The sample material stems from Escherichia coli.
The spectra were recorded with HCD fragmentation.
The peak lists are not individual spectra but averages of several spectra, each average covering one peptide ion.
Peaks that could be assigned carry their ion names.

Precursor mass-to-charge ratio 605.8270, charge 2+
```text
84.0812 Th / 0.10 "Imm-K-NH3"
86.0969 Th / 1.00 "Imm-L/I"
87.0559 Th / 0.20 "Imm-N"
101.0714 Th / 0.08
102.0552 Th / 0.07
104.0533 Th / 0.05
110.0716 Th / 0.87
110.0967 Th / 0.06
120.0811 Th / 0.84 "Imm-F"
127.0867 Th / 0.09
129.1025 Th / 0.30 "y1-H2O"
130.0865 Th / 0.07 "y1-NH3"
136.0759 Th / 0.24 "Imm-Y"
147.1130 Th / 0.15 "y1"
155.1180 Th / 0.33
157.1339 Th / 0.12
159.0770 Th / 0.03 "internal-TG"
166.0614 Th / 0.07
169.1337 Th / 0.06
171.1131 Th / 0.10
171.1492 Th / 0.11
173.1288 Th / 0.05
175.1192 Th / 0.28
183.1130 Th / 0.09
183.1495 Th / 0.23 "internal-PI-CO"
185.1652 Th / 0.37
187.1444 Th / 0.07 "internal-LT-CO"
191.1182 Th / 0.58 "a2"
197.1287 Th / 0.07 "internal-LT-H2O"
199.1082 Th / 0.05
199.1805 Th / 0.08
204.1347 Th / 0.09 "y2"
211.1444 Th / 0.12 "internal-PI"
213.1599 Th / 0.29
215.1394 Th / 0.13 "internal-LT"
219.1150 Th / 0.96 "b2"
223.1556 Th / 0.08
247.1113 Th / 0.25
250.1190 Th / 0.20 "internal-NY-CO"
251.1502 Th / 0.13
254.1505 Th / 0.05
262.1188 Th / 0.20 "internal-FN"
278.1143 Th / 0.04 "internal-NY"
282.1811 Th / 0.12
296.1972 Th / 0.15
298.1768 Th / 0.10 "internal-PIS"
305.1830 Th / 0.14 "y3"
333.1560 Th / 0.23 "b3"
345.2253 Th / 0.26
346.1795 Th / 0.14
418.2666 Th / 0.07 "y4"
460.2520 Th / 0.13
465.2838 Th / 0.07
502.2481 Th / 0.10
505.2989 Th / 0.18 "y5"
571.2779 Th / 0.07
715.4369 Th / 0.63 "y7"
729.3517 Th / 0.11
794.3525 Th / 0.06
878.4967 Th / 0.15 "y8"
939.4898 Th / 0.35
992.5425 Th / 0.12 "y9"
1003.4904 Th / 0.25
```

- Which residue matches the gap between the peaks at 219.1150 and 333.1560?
  The two peaks differ by 114.0410; this matches asparagine (N), residue mass 114.0429.

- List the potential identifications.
  AFNYPISLTGK
Confidence: secure